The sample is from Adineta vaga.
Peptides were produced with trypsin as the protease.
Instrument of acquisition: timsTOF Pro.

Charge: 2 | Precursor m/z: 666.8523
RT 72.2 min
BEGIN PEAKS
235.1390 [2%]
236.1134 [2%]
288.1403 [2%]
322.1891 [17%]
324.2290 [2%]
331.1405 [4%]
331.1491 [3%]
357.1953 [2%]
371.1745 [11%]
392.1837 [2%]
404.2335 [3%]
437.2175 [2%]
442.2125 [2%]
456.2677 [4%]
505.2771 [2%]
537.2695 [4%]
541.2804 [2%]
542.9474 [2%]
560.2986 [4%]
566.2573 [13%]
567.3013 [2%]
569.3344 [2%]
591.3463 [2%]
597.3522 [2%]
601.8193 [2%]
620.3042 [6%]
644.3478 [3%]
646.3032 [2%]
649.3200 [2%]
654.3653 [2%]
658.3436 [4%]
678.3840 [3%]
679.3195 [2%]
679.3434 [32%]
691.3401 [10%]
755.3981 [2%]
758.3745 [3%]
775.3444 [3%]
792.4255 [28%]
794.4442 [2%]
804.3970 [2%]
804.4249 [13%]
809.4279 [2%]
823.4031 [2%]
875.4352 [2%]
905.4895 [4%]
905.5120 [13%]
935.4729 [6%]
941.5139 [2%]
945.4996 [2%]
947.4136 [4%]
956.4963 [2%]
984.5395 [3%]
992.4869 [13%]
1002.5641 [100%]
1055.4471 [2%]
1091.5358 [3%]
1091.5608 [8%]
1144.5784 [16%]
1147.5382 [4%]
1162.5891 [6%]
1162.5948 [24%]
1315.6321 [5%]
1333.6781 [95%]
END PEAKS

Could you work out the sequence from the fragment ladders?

Converting the precursor at m/z 666.8523 (2+) to neutral mass gives 1331.690 Da.

In the y series, reading runs from the C-terminus and begins at water plus a proton (19.018):
y2 322.1891: +303.1713 = a gap that could be F + R
y3 437.2175: +115.0284 = D
y4 566.2573: +129.0398 = E
y5 679.3434: +113.0861 = L/I
y6 792.4255: +113.0821 = L/I
y7 905.5120: +113.0865 = L/I
y8 1002.5641: +97.0521 = P
y9 1162.5948: +160.0307 = C(+57.02)
How far from the last y ion to MH+? 170.10 = a gap that could be A + V, or G + L/I

b ladder as read from the N-terminus, with a proton (1.007) as the base:
b ion 331.1405: +330.1332 = an unassigned stretch
b ion 541.2804: +210.1399 = a gap that could be L/I + P
b ion 654.3653: +113.0849 = L/I

These singly charged ions give only part of the sequence: <gap 170.10>C[Carbamidomethyl]PLLLED<gap 303.1713>. Mass does not tell L from I, so L stands for either.

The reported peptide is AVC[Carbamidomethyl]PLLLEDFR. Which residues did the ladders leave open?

170.10 = AV (calculated 170.106)
303.1713 = FR (calculated 303.170)
The peptide's calculated mass is 1331.691 Da.

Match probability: 99%
Labelled peaks: 1002.5641 y8; 679.3434 y5; 792.4255 y6; 1162.5948 y9; 322.1891 y2; 1144.5784 y9-H2O; 566.2573 y4; 905.5120 y7; 371.1745 int C[Carbamidomethyl]PL; 331.1405 b3; 658.3436 prec-NH3++; 541.2804 b5; 654.3653 b6; 437.2175 y3; 324.2290 int PLL